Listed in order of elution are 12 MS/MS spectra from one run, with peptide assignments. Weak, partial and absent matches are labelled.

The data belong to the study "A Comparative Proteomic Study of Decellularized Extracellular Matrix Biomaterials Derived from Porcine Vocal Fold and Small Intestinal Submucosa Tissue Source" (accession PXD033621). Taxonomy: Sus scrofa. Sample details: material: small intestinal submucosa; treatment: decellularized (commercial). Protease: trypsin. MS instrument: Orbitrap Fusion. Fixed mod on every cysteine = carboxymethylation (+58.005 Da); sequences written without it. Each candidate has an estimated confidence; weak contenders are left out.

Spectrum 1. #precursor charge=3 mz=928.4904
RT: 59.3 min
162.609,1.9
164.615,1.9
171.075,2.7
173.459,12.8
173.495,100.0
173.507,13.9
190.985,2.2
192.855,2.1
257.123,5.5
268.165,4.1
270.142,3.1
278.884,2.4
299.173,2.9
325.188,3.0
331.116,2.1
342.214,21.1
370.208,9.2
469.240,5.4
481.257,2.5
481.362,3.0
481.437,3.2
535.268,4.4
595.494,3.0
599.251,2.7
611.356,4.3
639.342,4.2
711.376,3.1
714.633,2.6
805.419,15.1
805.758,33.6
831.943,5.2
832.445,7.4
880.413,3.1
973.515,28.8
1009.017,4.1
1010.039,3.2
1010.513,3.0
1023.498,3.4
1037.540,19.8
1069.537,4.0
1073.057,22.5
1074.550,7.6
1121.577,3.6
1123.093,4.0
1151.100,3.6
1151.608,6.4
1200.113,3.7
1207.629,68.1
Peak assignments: [(1207.629, "y28 2+"), (973.515, "y22 2+"), (1073.057, "y25 2+"), (342.214, "a5"), (1037.540, "y24 2+"), (370.208, "b5"), (832.445, "y19 2+ 13C"), (1151.608, "y27 2+ 13C"), (257.123, "b4"), (469.240, "internal P[Oxidation]GVAGA"), (831.943, "y19 2+"), (535.268, "y13 2+"), (639.342, "b8"), (1009.017, "y23 2+"), (1069.537, "y13"), (1121.577, "b14"), (1151.100, "y27 2+"), (270.142, "internal P[Oxidation]GV")]
Top candidate: GAAGLP[Oxidation]GVAGAP[Oxidation]GLP[Oxidation]GPRGIP[Oxidation]GPAGAAGATGAR - 0.35

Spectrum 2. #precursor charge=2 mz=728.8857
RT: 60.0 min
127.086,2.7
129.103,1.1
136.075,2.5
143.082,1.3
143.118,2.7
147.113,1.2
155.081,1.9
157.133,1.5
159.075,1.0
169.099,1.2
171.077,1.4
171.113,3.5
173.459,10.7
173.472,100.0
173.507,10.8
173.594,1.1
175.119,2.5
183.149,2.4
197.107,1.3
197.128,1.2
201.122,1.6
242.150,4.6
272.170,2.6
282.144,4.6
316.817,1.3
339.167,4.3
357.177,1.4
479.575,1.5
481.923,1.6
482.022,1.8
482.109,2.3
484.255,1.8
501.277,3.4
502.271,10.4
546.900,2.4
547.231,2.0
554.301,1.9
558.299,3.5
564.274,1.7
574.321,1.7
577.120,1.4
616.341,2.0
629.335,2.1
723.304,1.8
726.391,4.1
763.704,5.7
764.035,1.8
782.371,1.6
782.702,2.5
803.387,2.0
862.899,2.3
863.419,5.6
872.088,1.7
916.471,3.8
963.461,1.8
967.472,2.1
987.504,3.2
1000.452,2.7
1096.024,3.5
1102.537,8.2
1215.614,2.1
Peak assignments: [(1102.537, "y10"), (242.150, "b3"), (916.471, "y8"), (171.113, "b2"), (987.504, "y9"), (143.118, "a2"), (1215.614, "y11"), (803.387, "y7"), (574.321, "y5"), (147.113, "y1"), (129.103, "y1-H2O")]
Top candidate: VAAIDALNN[Deamidated]GELQK - 0.80; VAAIDALN[Deamidated]NGELQK - 0.10

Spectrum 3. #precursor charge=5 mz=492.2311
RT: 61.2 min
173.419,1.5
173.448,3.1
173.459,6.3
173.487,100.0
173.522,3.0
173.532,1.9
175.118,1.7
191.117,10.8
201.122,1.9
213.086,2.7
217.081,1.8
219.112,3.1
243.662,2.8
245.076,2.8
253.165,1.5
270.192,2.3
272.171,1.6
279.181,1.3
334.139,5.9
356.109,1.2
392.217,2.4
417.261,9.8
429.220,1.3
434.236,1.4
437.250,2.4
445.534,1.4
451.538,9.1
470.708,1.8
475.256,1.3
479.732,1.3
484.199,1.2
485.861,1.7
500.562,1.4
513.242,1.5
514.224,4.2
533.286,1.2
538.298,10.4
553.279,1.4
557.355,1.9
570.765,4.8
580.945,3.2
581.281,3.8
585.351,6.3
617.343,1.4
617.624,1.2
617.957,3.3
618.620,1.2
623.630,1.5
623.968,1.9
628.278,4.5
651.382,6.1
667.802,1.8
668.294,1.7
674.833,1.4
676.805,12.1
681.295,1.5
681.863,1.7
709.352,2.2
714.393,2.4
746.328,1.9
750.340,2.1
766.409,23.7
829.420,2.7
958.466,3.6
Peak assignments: [(676.805, "y12 2+"), (417.261, "b3"), (451.538, "y12 3+"), (585.351, "b5"), (570.765, "y10 2+"), (628.278, "y11 2+"), (514.224, "y9 2+"), (958.466, "b8"), (829.420, "b7"), (714.393, "b6"), (270.192, "b2"), (750.340, "y13 2+"), (557.355, "a5"), (201.122, "y2-NH3"), (746.328, "y6"), (667.802, "y12-H2O 2+"), (470.708, "y8 2+"), (668.294, "y12-NH3 2+"), (253.165, "b2-NH3"), (173.419, "y4 3+"), (500.562, "y13 3+"), (479.732, "b8 2+")]
Top candidate: LRFPAEDEFPDLSGHNNHM[Dioxidation]AK - 0.85
Taxon: Sus scrofa
Order not shown by the fragments: L1-R2, P4-A5, G14-H15, H18-K21

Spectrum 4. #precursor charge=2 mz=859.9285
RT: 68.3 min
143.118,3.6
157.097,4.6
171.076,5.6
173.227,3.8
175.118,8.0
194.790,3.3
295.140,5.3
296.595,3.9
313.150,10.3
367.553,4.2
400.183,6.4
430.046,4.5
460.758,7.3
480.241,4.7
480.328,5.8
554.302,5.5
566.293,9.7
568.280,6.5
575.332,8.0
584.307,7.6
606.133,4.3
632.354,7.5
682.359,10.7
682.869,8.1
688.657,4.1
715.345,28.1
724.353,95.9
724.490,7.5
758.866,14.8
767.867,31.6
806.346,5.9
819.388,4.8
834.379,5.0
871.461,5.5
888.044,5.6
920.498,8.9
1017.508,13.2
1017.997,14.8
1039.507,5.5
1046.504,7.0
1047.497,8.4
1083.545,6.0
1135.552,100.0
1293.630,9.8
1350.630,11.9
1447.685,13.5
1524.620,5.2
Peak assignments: [(1135.552, "y10"), (724.353, "y14 2+"), (767.867, "y15 2+"), (715.345, "y14-H2O 2+"), (758.866, "y15-H2O 2+"), (1447.685, "y14"), (1350.630, "y13"), (313.150, "internal ASPG"), (1293.630, "y12"), (566.293, "b7-H2O"), (175.118, "y1"), (575.332, "y5"), (584.307, "b7"), (632.354, "y6"), (568.280, "y10 2+")]
Top candidate: LASPGGTPSW[Dioxidation]TGPGFVR - 0.85
Order not shown by the fragments: L1-A2, G6-T7, P8-T11, P13-V16

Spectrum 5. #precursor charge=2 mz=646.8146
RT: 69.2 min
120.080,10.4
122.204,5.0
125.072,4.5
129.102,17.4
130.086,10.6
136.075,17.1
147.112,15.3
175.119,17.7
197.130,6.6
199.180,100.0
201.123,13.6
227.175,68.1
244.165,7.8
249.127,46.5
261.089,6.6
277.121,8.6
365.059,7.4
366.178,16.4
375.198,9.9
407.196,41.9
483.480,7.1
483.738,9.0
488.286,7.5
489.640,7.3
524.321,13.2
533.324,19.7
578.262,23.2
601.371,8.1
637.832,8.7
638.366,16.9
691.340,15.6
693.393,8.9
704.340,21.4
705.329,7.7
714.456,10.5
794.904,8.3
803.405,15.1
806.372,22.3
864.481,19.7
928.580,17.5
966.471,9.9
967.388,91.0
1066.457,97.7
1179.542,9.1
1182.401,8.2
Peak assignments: [(199.180, "a2"), (1066.457, "y9"), (967.388, "y8"), (227.175, "b2"), (407.196, "y3"), (578.262, "y5"), (806.372, "y7"), (129.102, "y1-H2O"), (691.340, "y6"), (147.112, "y1"), (130.086, "y1-NH3"), (966.471, "b9-NH3"), (1179.542, "y10"), (261.089, "internal VC")]
Top candidate: LLVCDLGNPM[Dioxidation]K - 0.85
Order not shown by the fragments: G7-N8, P9-M10

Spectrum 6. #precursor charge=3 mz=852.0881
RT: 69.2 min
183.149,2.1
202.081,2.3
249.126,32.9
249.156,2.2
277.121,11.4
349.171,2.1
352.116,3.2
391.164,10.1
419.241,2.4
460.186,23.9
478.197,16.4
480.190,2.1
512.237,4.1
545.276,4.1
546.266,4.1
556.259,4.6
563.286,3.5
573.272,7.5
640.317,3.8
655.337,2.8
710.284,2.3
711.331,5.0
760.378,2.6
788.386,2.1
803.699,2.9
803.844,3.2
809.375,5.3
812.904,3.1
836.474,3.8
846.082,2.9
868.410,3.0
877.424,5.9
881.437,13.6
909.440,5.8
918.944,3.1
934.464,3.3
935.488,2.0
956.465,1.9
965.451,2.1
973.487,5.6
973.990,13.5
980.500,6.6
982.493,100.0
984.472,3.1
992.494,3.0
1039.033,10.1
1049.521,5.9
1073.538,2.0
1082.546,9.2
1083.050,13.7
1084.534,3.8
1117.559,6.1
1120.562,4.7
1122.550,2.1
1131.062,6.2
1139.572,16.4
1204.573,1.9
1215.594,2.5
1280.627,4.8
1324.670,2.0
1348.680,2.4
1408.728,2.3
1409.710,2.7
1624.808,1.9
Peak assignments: [(982.493, "y17 2+"), (249.126, "a2"), (460.186, "b4-H2O"), (1139.572, "y20 2+"), (478.197, "b4"), (1083.050, "y19 2+ 13C"), (881.437, "y8"), (973.990, "y17-NH3 2+"), (277.121, "b2"), (391.164, "b3"), (1039.033, "y18 2+"), (1082.546, "y19 2+"), (573.272, "b5-H2O"), (980.500, "y9"), (1131.062, "y20-NH3 2+"), (1117.559, "y10"), (877.424, "y15 2+"), (973.487, "y17-H2O 2+"), (711.331, "y6"), (1280.627, "y11"), (556.259, "internal PIETD"), (512.237, "y4"), (812.904, "y14 2+"), (868.410, "y15-H2O 2+"), (846.082, "prec-H2O 3+"), (1408.728, "y12"), (202.081, "internal NS"), (349.171, "y3"), (1073.538, "y19-H2O 2+"), (1204.573, "b21 2+"), (1624.808, "y14")]
Top candidate: M[Dioxidation]INSLPIETDKYHVGLAQYSDK - 0.85
Order not shown by the fragments: M1-I2, P6-I7, T9-D10, G15-L16, A17-Q18, S20-D21

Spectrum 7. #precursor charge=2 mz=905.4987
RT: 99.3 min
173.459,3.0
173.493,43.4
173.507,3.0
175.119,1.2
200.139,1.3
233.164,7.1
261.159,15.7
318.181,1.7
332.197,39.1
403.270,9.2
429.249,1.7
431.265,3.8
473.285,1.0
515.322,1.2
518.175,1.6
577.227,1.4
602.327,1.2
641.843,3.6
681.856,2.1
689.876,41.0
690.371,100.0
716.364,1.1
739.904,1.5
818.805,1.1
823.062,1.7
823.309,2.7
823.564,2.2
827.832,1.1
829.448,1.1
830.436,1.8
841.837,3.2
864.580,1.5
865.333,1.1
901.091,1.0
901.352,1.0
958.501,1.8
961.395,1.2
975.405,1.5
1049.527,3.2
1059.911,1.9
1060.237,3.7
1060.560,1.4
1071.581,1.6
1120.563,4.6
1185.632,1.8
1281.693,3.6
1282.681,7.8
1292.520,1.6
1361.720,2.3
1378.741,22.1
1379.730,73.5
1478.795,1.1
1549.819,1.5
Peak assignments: [(690.371, "y12 2+"), (1379.730, "y12"), (332.197, "b3"), (261.159, "b2"), (403.270, "a4"), (1282.681, "y11"), (233.164, "a2"), (431.265, "b4"), (641.843, "y11 2+"), (1361.720, "y12-H2O"), (681.856, "y12-NH3 2+"), (958.501, "y8"), (1185.632, "y10"), (318.181, "internal FAV"), (1071.581, "y9"), (1549.819, "y14"), (739.904, "y13 2+"), (602.327, "y5"), (175.119, "y1"), (716.364, "y6"), (829.448, "y7"), (1478.795, "y13"), (473.285, "y4")]
Top candidate: LFAVPPNLQ[Deamidated]LNEQGLR - 0.60; LFAVPPNLQLN[Deamidated]EQGLR - 0.40

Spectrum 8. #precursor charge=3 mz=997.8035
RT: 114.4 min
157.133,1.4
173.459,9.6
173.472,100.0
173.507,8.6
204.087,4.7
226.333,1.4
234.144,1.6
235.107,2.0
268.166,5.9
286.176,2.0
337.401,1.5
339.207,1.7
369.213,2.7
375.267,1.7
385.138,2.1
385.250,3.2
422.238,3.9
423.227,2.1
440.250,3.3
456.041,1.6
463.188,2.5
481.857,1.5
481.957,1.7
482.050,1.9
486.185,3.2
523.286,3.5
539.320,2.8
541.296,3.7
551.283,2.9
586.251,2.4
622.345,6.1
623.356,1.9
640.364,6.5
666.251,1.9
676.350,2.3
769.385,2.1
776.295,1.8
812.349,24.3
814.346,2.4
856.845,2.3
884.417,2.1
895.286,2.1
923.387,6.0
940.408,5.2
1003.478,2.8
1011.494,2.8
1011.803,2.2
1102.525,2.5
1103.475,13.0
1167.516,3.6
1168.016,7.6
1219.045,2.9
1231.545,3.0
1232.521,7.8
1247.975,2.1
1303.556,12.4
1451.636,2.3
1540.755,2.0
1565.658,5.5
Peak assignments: [(812.349, "y6"), (1103.475, "y8"), (1303.556, "y10"), (1232.521, "y9"), (1168.016, "y20 2+ 13C"), (640.364, "b7-H2O"), (923.387, "y7-NH3"), (268.166, "b3-H2O"), (1565.658, "y12"), (940.408, "y7"), (422.238, "internal PAGPV"), (1167.516, "y20 2+"), (385.250, "b4"), (551.283, "internal PAGPVE"), (539.320, "b6-H2O"), (586.251, "y4"), (856.845, "y13 2+"), (423.227, "y3"), (286.176, "b3")]
Top candidate: VSVVATTPAGPVEAFDFAEYQPEM[Dioxidation]FEK - 0.40

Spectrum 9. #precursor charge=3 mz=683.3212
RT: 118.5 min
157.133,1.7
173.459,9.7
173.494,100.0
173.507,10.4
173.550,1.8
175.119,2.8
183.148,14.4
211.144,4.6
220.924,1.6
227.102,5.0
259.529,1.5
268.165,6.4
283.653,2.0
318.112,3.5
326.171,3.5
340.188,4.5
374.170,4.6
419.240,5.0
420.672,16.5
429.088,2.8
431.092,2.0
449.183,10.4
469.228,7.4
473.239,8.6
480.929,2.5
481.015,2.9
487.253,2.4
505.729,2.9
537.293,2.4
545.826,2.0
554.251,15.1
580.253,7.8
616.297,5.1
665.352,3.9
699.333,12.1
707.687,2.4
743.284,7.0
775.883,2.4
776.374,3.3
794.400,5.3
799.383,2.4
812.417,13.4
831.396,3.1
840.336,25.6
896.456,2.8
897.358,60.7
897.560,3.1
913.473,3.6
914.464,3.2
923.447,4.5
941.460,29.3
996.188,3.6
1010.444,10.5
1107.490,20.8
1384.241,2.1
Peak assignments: [(897.358, "y7"), (941.460, "b8"), (840.336, "y6"), (1107.490, "y9"), (420.672, "y6 2+"), (554.251, "y9 2+"), (183.148, "internal PL-CO"), (812.417, "b7"), (699.333, "b6"), (1010.444, "y8"), (449.183, "y7 2+"), (473.239, "b4"), (580.253, "y4"), (469.228, "internal PELE"), (743.284, "y5"), (268.165, "internal PLG"), (794.400, "b7-H2O"), (419.240, "y3"), (227.102, "internal PE"), (374.170, "b3"), (211.144, "internal PL"), (340.188, "internal PEL"), (923.447, "b8-H2O"), (665.352, "internal PEVPEL"), (326.171, "internal PEV"), (318.112, "internal GPM[Dioxidation]"), (505.729, "y8 2+"), (175.119, "y1")]
Top candidate: FPEVPELEPLGPM[Dioxidation]CPFR - 0.90
Order not shown by the fragments: F1-E3, P5-E6, P15-F16

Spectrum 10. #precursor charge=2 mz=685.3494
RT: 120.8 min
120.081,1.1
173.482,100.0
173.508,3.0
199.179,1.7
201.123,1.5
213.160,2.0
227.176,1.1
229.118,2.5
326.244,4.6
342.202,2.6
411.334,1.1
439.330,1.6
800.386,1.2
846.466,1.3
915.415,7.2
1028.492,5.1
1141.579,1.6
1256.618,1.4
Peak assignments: [(915.415, "y7"), (1028.492, "y8"), (342.202, "b3"), (229.118, "b2"), (1141.579, "y9"), (201.123, "a2"), (1256.618, "y10"), (800.386, "y6"), (120.081, "immonium F")]
Top candidate: LDILDM[Dioxidation]FTEIK - 0.85
Order not shown by the fragments: M6-K11

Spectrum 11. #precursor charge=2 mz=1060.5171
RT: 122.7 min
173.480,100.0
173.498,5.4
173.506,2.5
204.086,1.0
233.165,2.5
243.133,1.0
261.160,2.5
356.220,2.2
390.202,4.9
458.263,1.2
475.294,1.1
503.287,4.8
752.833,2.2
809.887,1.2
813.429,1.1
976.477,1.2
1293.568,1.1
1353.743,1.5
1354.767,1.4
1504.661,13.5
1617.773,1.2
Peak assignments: [(1504.661, "y12"), (390.202, "b3"), (503.287, "b4"), (261.160, "b2"), (233.165, "a2"), (752.833, "y12 2+"), (356.220, "internal LEL"), (976.477, "y7"), (1293.568, "y10"), (475.294, "a4")]
Top candidate: FLELLPNDSDYYNM[Dioxidation]LLK - 0.35

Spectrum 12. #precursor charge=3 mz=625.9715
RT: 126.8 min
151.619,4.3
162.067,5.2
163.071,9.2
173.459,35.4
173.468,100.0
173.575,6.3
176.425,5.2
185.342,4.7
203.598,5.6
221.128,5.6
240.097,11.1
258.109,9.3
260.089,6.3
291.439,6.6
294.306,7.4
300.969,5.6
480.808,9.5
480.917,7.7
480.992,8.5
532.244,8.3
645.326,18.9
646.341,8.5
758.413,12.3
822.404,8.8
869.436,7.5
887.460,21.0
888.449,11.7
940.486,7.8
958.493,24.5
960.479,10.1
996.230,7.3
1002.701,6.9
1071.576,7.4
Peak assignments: [(958.493, "b9"), (887.460, "b8"), (645.326, "b6"), (758.413, "b7"), (240.097, "internal EAG-H2O"), (258.109, "internal EAG"), (163.071, "y2"), (532.244, "b5"), (940.486, "b9-H2O"), (869.436, "b8-H2O"), (1071.576, "b10")]
Top candidate: TPM[Dioxidation]GLLLEALGQEQEAGS - 0.35